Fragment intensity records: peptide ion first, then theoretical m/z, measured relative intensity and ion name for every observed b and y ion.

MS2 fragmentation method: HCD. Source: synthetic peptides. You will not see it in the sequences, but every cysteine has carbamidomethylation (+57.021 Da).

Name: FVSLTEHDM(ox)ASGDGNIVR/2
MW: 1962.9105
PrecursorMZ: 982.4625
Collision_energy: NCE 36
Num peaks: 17
175.119 33 y1
247.144 47 b2
274.187 8 y2
334.176 36 b3
501.314 4 y4
558.336 100 y5
644.291 19 y12 2+
677.350 5 b6
730.384 16 y7
759.336 6 y14 2+
814.409 6 b7
817.416 37 y8
888.453 39 y9
929.436 13 b8
1035.489 11 y10
1150.516 13 y11
1287.575 5 y12

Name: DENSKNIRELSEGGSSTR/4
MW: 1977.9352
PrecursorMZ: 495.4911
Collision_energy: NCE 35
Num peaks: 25
175.119 60 y1
182.103 6 y3 2+
225.619 18 y4 2+
245.077 43 b2
254.130 4 y5 2+
276.167 42 y2
282.640 2 y6 2+
359.120 11 b3
362.844 1 b9 3+
363.199 100 y3
400.539 1 b10 3+
429.549 1 b11 3+
450.231 60 y4
479.241 10 b8 2+
507.252 42 y5
543.762 22 b9 2+
564.274 58 y6
589.792 3 y11 2+
600.304 22 b10 2+
643.820 29 b11 2+
688.290 3 b6
693.316 4 y7
708.342 15 b12 2+
736.852 6 b13 2+
765.363 5 b14 2+

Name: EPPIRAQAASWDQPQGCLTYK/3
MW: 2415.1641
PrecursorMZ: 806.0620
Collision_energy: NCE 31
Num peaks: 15
147.113 19 y1
227.103 5 b2
310.176 20 y2
411.224 18 y3
483.739 39 y8 2+
524.308 9 y4
741.360 33 y6
869.419 11 y7
966.471 100 y8
1021.543 14 b10
1094.530 8 y9
1095.542 9 y19 2+
1209.557 15 y10
1322.649 11 b12
1450.707 10 b13

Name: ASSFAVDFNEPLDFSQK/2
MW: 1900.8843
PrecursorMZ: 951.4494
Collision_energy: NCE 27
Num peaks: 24
147.113 5 y1
159.076 2 b2
246.108 4 b3
275.171 5 y2
362.203 26 y3
393.177 18 b4
464.214 34 b5
509.272 27 y4
563.282 14 b6
624.299 16 y5
678.309 10 b7
737.383 3 y6
825.378 4 b8
828.899 2 y14 2+
834.436 87 y7
939.421 3 b9
963.478 23 y8
1068.463 9 b10
1077.521 40 y9
1224.589 37 y10
1339.616 100 y11
1438.685 43 y12
1509.722 24 y13
1656.790 2 y14

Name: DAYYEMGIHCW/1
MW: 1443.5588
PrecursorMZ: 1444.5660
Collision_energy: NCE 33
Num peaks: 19
187.071 1 b2
205.097 1 y1
350.135 26 b3
365.128 42 y2
502.187 100 y3
513.198 11 b4
615.271 6 y4
642.241 14 b5
672.292 19 y5
773.281 5 b6
803.333 16 y6
830.303 23 b7
932.375 6 y7
943.387 5 b8
1080.446 15 b9
1095.439 4 y8
1240.476 5 b10
1258.502 4 y9
1329.539 2 y10

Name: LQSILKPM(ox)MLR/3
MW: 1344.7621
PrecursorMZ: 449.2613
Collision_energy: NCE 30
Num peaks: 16
175.119 10 y1
242.150 27 b2
288.203 1 y2
329.182 6 b3
332.169 16 y5 2+
396.217 20 y6 2+
419.243 3 y3
452.759 24 y7 2+
509.301 10 y8 2+
552.817 58 y9 2+
566.279 3 y4
616.846 7 y10 2+
663.332 100 y5
791.427 22 y6
904.511 18 y7
1017.595 1 y8